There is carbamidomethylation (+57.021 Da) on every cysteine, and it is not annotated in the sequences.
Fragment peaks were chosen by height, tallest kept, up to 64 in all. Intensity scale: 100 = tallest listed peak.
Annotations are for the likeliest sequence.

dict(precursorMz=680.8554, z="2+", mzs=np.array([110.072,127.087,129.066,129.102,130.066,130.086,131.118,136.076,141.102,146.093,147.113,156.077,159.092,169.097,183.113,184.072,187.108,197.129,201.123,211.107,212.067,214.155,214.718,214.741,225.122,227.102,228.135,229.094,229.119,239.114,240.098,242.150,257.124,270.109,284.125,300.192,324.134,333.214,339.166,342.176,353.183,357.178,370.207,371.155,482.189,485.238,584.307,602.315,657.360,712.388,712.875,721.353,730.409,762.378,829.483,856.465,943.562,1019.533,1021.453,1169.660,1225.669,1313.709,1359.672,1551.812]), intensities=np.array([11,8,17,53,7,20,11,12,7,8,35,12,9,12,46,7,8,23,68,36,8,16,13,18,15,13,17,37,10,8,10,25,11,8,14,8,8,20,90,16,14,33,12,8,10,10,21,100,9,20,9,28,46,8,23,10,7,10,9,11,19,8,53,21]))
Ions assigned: 129.102 [y1-H2O], 229.094 [b2], 147.113 [y1], 130.086 [y1-NH3], 342.176 [b3], 136.076 [imm. Y], 110.072 [imm. H], 856.465 [y7], 1019.533 [y8], 212.067 [b2-NH3]
Rank 1: NNLYLQMSHLK
Match confidence: 0.90
Other candidates: none close
Elemental formula: C60H97N17O17S
Calculated mass: 1359.6969 Da
Backbone bonds with an ion: 4 of 10
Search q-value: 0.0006
Measured neutral mass: 1359.696 Da
Order not fixed by the main ion series: L5-L10

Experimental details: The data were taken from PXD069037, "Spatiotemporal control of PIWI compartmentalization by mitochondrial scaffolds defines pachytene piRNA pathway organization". Sample origin: Mus musculus. Conditions of this sample: material: testis; genotype: wild type; time: adult; extract: immunoprecipitate. Digestion was done with trypsin. MS/MS acquired on Q Exactive. The software merged each recognised isotope cluster into one peak at charge 1.